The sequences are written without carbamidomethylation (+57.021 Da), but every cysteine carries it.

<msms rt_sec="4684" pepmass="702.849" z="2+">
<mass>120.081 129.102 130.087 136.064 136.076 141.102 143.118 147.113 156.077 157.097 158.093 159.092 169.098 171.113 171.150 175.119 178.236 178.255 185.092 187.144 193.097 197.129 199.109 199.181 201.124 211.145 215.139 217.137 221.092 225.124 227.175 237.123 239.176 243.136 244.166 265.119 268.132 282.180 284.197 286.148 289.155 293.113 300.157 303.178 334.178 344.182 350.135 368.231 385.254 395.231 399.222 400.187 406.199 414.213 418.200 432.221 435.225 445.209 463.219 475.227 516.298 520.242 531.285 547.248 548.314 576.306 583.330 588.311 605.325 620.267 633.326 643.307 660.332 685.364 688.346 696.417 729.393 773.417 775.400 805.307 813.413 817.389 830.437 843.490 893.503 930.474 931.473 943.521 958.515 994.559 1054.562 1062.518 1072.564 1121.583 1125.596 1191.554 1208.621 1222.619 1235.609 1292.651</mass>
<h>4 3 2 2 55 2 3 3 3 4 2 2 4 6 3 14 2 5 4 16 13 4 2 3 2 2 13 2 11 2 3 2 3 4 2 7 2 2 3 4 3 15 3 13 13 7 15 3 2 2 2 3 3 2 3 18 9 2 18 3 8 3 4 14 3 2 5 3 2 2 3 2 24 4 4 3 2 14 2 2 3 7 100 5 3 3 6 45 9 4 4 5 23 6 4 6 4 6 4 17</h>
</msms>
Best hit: TLEMIEGDMPLR (0.90)
PTMs: none
Chemical formula: C59H101N15O20S2
Calculated monoisotopic mass: 1403.6789 Da
Explained intensity: 12%
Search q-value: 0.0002
Protein match: Transcriptional regulator (Moth_0618, Q2RKU1)
Location: 54-65
Precursor neutral mass: 1403.683 Da
Specificity: one end was not made by the enzyme
Residues the ladder does not order: T1-L2, G7-D8, P10-L11
Fragment assignments: y1+ at 175.12, y3+ at 385.25, y4+ at 516.30, y6+ at 688.35, y7+ at 817.39, y8+ at 930.47, b2+ at 215.14, b3+ at 344.18, b4+ at 475.23, b5+ at 588.31, y1-NH3+ at 158.09, y3-NH3+ at 368.23, b2-H2O+ at 197.13, a2+ at 187.14

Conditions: Species of origin: Moorella thermoacetica ATCC 39073. Sample details: strain: ATCC 39073. Cleaved with trypsin. MS2 spectra: HCD, acquired on Orbitrap Fusion Lumos.